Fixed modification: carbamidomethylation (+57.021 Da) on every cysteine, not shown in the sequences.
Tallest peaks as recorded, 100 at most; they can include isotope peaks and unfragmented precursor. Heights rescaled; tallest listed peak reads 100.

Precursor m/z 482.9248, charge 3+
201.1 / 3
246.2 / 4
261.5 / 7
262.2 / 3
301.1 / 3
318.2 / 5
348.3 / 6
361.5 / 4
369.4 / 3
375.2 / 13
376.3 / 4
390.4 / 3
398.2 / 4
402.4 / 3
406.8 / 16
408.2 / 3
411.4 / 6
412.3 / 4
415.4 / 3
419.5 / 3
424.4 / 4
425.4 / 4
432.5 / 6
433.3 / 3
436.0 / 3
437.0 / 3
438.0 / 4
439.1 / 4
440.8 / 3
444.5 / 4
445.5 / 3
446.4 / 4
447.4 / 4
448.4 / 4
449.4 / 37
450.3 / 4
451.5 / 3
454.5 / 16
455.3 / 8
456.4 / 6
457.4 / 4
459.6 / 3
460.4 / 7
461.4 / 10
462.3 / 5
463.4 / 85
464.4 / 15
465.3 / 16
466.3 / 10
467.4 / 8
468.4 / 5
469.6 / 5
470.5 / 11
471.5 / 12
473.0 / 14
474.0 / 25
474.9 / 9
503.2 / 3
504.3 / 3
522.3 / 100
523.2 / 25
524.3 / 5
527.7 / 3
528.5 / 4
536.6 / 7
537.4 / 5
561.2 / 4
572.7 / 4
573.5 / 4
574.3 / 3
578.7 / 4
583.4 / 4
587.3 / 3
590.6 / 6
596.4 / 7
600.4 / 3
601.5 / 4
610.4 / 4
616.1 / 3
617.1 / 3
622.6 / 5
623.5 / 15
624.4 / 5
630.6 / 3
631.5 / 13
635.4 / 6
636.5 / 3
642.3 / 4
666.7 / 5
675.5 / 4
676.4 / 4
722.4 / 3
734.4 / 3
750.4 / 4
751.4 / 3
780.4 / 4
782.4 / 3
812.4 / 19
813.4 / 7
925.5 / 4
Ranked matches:
1) KANGLVNDIFEAR (prob. 99%)
PTMs: none; Elemental formula: C63H103N19O20; Calculated mass: 1445.7627 Da; Intensity explained: 38%; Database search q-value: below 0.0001
Annotation: 522.3 (y4); 463.4 (b9++); 523.2 (y4 isotope); 812.4 (b8); 406.8 (b8++); 454.5 (b9-H2O++); 375.2 (y3); 813.4 (b8 isotope); 635.4 (y5); 583.4 (b6); 925.5 (b9); 376.3 (y3 isotope); 750.4 (y6); 246.2 (y2)

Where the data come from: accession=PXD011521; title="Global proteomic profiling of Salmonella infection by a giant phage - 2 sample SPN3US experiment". Proteins were digested with trypsin. Note that the instrument was LTQ Orbitrap Velos. The fragment scans are low resolution (about ±0.5 m/z).